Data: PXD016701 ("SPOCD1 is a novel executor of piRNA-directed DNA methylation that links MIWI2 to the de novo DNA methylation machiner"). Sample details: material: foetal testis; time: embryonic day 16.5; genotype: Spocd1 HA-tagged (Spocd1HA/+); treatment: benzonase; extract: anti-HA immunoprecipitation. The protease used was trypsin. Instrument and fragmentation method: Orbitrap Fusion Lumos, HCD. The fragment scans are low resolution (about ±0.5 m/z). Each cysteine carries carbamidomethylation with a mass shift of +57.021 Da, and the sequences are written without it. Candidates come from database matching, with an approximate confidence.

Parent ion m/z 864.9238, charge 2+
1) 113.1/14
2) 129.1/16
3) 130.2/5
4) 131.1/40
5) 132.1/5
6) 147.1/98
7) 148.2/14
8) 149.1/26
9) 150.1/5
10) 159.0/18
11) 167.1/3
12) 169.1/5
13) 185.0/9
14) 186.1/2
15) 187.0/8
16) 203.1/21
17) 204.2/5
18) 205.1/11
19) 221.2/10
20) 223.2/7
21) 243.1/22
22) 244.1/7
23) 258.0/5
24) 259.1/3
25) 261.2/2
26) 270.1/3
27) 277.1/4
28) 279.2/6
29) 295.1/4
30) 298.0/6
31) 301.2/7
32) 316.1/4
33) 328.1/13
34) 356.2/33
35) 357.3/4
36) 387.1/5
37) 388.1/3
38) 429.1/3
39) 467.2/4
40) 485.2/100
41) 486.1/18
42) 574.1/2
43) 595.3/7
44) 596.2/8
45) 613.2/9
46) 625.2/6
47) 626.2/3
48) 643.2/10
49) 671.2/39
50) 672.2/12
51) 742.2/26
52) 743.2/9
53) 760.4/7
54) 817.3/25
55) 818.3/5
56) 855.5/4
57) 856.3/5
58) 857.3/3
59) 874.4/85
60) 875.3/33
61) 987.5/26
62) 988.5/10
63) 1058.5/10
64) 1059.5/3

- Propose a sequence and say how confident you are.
  * [Gln->pyro-Glu]-QMIEWALGGFQPSGPK, 99%

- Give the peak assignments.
  485.2	y_5
147.1	y_1
874.4	y_9
671.2	b_5
875.3	y_9 13C
356.2	b_3
987.5	y_10
742.2	b_6
817.3	y_8
243.1	b_2
486.1	y_5 13C
159.0	imm(W)
328.1	a_3
672.2	b_5 13C
643.2	a_5
1058.5	y_11
988.5	y_10 13C
743.2	b_6 13C
613.2	y_6
596.2	y_6-17
244.1	y_2
301.2	y_3
595.3	y_6-18
760.4	y_7
818.3	y_8 13C
357.3	b_3 13C
1059.5	y_11 13C

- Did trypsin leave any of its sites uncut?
  None.

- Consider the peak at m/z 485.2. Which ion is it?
  The peak at m/z 485.2 belongs to y_5, i.e. the last 5 residues (PSGPK), charge 1+.